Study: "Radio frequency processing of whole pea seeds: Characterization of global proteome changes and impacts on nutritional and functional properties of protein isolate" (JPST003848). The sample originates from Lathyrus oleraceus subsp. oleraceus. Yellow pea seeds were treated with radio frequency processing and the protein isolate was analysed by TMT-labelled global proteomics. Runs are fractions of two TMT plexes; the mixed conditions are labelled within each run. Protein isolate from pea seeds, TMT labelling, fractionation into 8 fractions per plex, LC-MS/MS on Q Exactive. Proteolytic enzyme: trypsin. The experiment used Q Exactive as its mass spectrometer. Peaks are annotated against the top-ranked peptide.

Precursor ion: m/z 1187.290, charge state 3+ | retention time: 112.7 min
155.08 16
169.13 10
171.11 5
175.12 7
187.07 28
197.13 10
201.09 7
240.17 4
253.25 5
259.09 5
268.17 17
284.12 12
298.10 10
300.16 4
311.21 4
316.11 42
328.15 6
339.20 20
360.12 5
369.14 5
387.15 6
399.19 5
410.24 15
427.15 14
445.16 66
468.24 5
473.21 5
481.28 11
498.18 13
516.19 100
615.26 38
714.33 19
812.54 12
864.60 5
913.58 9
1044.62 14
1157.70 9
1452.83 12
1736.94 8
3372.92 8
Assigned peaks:
- 175.12: y1+ +R
- 812.54: y7+
- 913.58: y8+ +T
- 1044.62: y9+ +M
- 1157.70: y10+ +I
- 187.07: b2+ +(+42.01)-SG
- 316.11: b3+ +E
- 445.16: b4+ +E
- 516.19: b5+ +A
- 615.26: b6+ +V
- 714.33: b7+ +V
- 1452.83: y13-CH4SO+
- 298.10: b3-H2O+
- 427.15: b4-H2O+
- 498.18: b5-H2O+
- 155.08: int. PG
- 169.13: int. PV-CO
- 171.11: int. AV
- 197.13: int. PV
- 201.09: int. EA
- 259.09: int. EE
- 268.17: int. PVA
- 284.12: int. PGE
- 300.16: int. EAV
- 339.20: int. PVAA
- 360.12: int. PM(+15.99)D
- 387.15: int. GEEA
- 410.24: int. PVAAA
- 473.21: int. PM(+15.99)DI
- 481.28: int. PVAAAA
Top hit: (+42.01)-SGEEAVVVAEPVAAAAPGIPGEPM(+15.99)DIMTALQLVLR, 90%
Modifications: acetylation on the N-terminus and oxidation on M24
Molecular formula: C156H259N39O51S2
Theoretical neutral mass: 3558.8314 Da
Bond coverage: 11 of 34
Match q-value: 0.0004